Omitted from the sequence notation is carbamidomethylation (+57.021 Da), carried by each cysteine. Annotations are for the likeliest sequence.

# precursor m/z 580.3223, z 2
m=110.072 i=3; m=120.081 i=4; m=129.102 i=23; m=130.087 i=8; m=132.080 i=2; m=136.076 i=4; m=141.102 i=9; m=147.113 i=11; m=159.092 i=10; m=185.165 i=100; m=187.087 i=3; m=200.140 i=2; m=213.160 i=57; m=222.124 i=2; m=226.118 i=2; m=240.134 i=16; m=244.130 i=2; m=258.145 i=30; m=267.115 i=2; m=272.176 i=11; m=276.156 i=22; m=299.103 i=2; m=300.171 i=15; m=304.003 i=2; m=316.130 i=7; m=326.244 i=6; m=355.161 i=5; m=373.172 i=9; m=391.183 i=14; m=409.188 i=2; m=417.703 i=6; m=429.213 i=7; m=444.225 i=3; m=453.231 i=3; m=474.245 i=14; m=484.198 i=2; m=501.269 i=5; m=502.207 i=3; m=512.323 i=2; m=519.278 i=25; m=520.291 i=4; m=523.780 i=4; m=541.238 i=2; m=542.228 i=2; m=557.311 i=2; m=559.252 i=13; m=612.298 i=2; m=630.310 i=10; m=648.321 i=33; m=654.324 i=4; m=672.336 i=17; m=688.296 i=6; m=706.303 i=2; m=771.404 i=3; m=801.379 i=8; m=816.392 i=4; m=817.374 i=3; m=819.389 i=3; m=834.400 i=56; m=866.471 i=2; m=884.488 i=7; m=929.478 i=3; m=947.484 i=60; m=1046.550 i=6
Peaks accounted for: 147.113 y1, 276.156 y2, 391.183 y3, 519.278 y4, 648.321 y5, 834.400 y6, 417.703 y6²⁺, 947.484 y7, 474.245 y7²⁺, 1046.550 y8, 523.780 y8²⁺, 213.160 b2, 326.244 b3, 512.323 b4, 884.488 b7, 129.102 y1-H2O, 130.087 y1-NH3, 258.145 y2-H2O, 373.172 y3-H2O, 501.269 y4-H2O, 630.310 y5-H2O, 816.392 y6-H2O, 817.374 y6-NH3, 409.188 y6-NH3²⁺, 929.478 y7-H2O, 866.471 b7-H2O, 185.165 a2, 244.130 internal KD, 272.176 internal LW-CO, 300.171 internal LW, 316.130 internal WE, 429.213 internal LWE, 444.225 internal WEK, 557.311 internal LWEK, 559.252 internal WEKD, 159.092 imm(W)
Proposed peptides:
* LVLWEKDEK (high)
Mods: none | Calculated monoisotopic mass: 1158.6285 Da | Mass error: +1.4 ppm | Explained intensity: 83% | Protein match: Multifunctional fusion protein (rpoB, A0ABN0B7Z4) | Protein positions: 102-110 | Organism: Helicobacter cinaedi | Precursor neutral mass: 1158.630 Da | Residues whose order the peaks leave open: none

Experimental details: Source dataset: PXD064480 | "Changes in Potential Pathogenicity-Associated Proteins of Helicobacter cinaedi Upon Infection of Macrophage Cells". The material is from Helicobacter cinaedi CCUG 18818 = ATCC BAA-847. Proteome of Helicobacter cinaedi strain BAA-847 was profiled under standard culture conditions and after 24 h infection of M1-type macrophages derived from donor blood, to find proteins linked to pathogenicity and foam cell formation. Peptides were produced with trypsin as the protease. Instrument of acquisition: Q Exactive HF.